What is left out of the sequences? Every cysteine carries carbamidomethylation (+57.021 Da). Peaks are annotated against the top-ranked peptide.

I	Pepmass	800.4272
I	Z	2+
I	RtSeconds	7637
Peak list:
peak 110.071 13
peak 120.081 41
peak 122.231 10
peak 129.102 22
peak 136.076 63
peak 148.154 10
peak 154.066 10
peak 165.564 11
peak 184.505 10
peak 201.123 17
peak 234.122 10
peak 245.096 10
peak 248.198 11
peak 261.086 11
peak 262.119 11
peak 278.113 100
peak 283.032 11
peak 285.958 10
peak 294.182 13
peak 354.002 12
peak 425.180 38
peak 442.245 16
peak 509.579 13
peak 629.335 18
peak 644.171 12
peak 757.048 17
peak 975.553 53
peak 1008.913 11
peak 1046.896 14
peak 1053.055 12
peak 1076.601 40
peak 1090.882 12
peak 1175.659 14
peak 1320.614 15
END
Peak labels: 975.553 is y9, 1076.601 is y10 +T, 1175.659 is y11 +V, 278.113 is b2 +YN, 425.180 is b3 +F, 129.102 is y1-H2O, 261.086 is b2-NH3, 201.123 is int(VT), 234.122 is int(NF-CO), 262.119 is int(NF), 629.335 is int(PLTSMV), 120.081 is F immonium, 136.076 is Y immonium
Candidate: YNFVTPLTSMVVTK
Match confidence: 0.90
PTMs: none
Theoretical neutral mass: 1598.8378 Da
Error: +1.3 ppm
Matched intensity: 63%
From protein: Inter-alpha-trypsin inhibitor heavy chain 3b, tandem duplicate 2 (itih3b.2, A0A671YDN4)
Protein positions: 563-576
Order not fixed by the main ion series: Y1-N2, P6-K14

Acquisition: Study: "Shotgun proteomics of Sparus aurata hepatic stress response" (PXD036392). In terms of species, the sample is from Sparus aurata. The sample: material: liver; trial: overcrowding; time: 54 days. Digest: trypsin. Acquisition was done on Q Exactive.